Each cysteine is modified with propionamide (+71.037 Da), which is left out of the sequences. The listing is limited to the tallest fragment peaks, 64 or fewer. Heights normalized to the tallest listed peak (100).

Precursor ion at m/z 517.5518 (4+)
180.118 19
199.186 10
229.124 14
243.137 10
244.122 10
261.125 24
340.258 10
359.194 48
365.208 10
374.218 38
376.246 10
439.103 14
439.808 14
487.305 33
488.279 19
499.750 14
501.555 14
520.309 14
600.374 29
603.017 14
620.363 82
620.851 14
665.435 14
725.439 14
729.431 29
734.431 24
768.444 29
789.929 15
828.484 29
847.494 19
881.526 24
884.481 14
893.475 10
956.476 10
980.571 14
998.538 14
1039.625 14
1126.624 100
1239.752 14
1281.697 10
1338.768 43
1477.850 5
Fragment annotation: y3 (359.194), y10 (1126.624), y11++ (620.363), y12 (1338.768), y15++ (847.494), y16+++ (603.017), b2 (261.125), b3 (374.218), b5 (600.374), b6 (729.431), b7 (828.484), prec-CH4SO++++ (501.555), LLL internal (340.258)
Sequences that fit:
* LM(ox)LLLEVISGERLPKPDK: 90%
Modified residues: oxidation on M2; Precursor mass error: -1.4 ppm; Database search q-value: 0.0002; Stretches of unproven order: L1-M2, S9-K15, P16-K18

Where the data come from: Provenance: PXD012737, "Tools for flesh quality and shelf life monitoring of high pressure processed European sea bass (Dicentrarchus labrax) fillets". In terms of species, the sample is from Dicentrarchus labrax. Recorded for this sample: run type: pooled QC. Cleaved with trypsin. Which instrument? TripleTOF 5600.